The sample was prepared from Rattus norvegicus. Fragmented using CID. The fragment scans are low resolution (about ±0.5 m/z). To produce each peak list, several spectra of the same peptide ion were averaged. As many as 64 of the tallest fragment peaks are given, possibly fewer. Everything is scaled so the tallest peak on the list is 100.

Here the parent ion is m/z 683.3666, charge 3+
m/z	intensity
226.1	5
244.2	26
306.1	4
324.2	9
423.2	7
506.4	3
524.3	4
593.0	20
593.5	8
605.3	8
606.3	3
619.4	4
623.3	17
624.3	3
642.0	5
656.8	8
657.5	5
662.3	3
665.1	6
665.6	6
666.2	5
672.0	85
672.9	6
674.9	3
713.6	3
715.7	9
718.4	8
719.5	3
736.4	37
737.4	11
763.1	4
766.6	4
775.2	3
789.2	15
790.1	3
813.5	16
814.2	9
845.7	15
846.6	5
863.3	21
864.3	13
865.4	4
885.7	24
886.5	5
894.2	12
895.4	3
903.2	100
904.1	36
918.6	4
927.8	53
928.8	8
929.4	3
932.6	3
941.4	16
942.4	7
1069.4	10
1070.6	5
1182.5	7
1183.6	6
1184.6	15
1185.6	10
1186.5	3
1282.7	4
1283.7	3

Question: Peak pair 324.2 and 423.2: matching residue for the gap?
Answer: Delta = 99.0; match: valine (V) (residue mass 99.1).

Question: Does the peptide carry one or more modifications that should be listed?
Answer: None.

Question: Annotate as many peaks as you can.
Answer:
* 903.2 = b16++
* 927.8 = y16++
* 736.4 = b7+
* 244.2 = y2+
* 863.3 = y15++
* 593.0 = y10++
* 623.3 = b6+
* 813.5 = y14++
* 1184.6 = y10+
* 789.2 = b14++
* 845.7 = b15++
* 894.2 = b16-H2O++
* 737.4 = b7+ M+1
* 1185.6 = y10+ M+1
* 715.7 = b13++
* 324.2 = b3+
* 656.8 = y11++
* 605.3 = b6-H2O+
* 718.4 = b7-H2O+
* 423.2 = b4+
* 642.0 = b12++
* 1282.7 = b12+
* 918.6 = y16-H2O++
* 524.3 = b5+
* 619.4 = y5+
* 306.1 = b3-H2O+
* 763.1 = y13++
* 624.3 = b6+ M+1
* 929.4 = y7+
* 1283.7 = b12+ M+1
* 713.6 = y12++
* 719.5 = b7-H2O+ M+1
* 606.3 = b6-H2O+ M+1

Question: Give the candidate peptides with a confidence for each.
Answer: GHEVTVLKPSAYFFLDPK, secure

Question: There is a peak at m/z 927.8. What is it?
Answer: That peak, m/z 927.8, is y16++: the last 16 residues (EVTVLKPSAYFFLDPK), charge 2+.

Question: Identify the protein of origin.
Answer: UDP-glucuronosyltransferase 2B2 (Ugt2b, P08541), residues 50 to 67.